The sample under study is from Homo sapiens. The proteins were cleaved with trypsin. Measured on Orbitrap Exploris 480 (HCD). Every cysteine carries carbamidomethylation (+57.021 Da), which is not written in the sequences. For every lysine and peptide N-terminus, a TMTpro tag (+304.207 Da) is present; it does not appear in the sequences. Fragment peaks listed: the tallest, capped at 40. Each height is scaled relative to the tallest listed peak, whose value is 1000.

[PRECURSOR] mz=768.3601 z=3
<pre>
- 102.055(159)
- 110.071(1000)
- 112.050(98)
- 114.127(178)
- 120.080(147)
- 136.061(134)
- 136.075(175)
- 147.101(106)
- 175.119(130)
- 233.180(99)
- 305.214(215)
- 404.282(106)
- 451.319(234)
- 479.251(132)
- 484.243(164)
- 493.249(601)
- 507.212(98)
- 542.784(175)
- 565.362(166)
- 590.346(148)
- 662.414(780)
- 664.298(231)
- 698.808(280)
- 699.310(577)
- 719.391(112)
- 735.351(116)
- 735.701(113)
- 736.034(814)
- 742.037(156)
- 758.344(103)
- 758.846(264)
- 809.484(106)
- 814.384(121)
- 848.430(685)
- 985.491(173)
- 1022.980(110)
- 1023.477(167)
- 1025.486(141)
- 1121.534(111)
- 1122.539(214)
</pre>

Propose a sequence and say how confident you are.
VGEEEHVY[+79.9663]S[+79.9663]FPNK
Est. probability: 0.99
Also possible: none close

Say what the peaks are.
451.32 is y1, 565.36 is y2, 662.41 is y3, 809.48 is y4, 404.28 is b1, 590.35 is b3, 719.39 is b4, 848.43 is b5, 985.49 is b6, 493.25 is b6(2+), 542.78 is b7(2+), 664.30 is b8(2+), 1121.53 is y6-H3PO4, 484.24 is b6-H2O(2+), 698.81 is b9-H3PO4(2+), 735.70 is prec-H3PO4(3+), 102.06 is E immonium, 110.07 is H immonium, 120.08 is F immonium, 136.08 is Y immonium, 305.21 is tag ion

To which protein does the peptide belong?
Paxillin (PXN, P49023), residues 111 to 123.

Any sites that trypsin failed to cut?
No missed sites.

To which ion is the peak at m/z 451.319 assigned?
Assignment for m/z 451.319: y1, i.e. the last residue (K), charge 1+.

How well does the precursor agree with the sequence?
theoretical_mz=768.3596; error=+0.7 ppm.